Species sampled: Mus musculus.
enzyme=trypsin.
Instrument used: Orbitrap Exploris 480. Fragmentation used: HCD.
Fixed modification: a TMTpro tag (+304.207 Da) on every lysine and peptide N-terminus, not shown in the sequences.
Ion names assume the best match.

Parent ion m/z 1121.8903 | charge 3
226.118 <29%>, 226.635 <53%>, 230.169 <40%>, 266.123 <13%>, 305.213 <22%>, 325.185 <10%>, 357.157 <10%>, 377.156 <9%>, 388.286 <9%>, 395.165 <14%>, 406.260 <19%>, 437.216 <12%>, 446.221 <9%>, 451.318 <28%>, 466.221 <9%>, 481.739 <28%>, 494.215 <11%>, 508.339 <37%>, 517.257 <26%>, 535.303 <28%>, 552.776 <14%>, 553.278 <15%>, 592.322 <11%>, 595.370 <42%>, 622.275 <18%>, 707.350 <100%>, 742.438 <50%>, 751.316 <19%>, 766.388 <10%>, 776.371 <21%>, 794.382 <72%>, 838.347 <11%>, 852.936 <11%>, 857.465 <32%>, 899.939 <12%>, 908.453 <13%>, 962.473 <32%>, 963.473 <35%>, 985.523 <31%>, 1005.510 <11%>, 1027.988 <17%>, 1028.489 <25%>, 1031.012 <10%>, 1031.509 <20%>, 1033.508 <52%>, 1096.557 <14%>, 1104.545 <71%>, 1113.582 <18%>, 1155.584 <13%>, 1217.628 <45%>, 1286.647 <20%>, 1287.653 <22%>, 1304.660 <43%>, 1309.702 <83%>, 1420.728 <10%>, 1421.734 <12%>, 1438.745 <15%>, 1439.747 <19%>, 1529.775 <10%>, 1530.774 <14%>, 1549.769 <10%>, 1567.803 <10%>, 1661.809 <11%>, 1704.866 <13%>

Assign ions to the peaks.
| m/z | ion |
|---|---|
| 226.118 | internal PQ |
| 266.123 | internal HQ |
| 305.213 | cleaved tag |
| 325.185 | internal PVQ |
| 357.157 | internal PQM |
| 377.156 | internal HQE-H2O |
| 395.165 | internal HQE |
| 406.260 | b1 |
| 451.318 | y1 |
| 494.215 | internal PQMH |
| 508.339 | y2 |
| 535.303 | b2 |
| 592.322 | b3 |
| 595.370 | y3 |
| 622.275 | internal PQMHQ |
| 707.350 | b4 |
| 742.438 | y4 |
| 751.316 | internal PQMHQE |
| 766.388 | a5 |
| 776.371 | b5-H2O |
| 794.382 | b5 |
| 857.465 | y5 |
| 962.473 | b7 |
| 963.473 | b16^2 |
| 985.523 | y6 |
| 1005.510 | a8 |
| 1027.988 | b17^2 |
| 1028.489 | b17^2+i |
| 1033.508 | b8 |
| 1096.557 | y7-NH3 |
| 1104.545 | b9 |
| 1113.582 | y7 |
| 1217.628 | b10 |
| 1286.647 | b11-H2O |
| 1287.653 | b11-H2O+i |
| 1304.660 | b11 |
| 1309.702 | y9 |
| 1420.728 | y10-H2O |
| 1421.734 | y10-H2O+i |
| 1438.745 | y10 |
| 1439.747 | y10+i |
| 1529.775 | b13 |
| 1530.774 | b13+i |
| 1549.769 | y11-NH3 |

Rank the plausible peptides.
TEGDSPAAALSPQMHQEPVQQDFSGK
Match confidence: 99%
Also possible: none

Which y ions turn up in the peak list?
y1, y2, y3, y4, y5, y6, y7, y9 and y10.